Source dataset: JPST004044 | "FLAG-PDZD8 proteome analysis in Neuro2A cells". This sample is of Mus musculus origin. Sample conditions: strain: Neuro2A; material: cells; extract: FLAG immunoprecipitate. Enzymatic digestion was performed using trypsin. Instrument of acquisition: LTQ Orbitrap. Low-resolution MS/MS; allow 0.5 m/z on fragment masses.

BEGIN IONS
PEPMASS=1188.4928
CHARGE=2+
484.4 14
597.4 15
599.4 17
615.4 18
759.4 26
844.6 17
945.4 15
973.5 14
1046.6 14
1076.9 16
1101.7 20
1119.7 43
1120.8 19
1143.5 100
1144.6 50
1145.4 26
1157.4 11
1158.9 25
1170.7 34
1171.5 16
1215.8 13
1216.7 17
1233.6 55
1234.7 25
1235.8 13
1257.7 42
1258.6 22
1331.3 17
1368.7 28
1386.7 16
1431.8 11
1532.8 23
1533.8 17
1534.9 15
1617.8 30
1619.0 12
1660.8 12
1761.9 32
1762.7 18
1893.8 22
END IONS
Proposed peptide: HSFQDTQFQNPTWC(+57.02)DYC(+71.04)K (0.70); other (0.30)
Neutral mass: 2374.971 Da
Fragment ions: y3 +YC(+71.04)K at 484.4 | y4 +D at 599.4 | y5 +C(+57.02) at 759.4 | y6 +W at 945.4 | y7 +T at 1046.6 | y8 +P at 1143.5 | y9 +N at 1257.7 | y11 +FQ at 1532.8 | y12 +Q at 1660.8 | y13 +T at 1761.9 | y16++ +FQD at 1076.9 | b5 at 615.4 | b7 +TQ at 844.6 | b9 +FQ at 1119.7 | b10 +N at 1233.6 | b12 +PT at 1431.8 | b13 +W at 1617.8 | y10-NH3 at 1368.7 | b5-H2O at 597.4 | b8-H2O at 973.5 | b10-NH3 at 1216.7 | b9 M+1 at 1120.8 | y8 M+1 at 1144.6 | b10 M+1 at 1234.7 | y9 M+1 at 1258.6 | y11 M+1 at 1533.8 | b13 M+1 at 1619.0 | y13 M+1 at 1762.7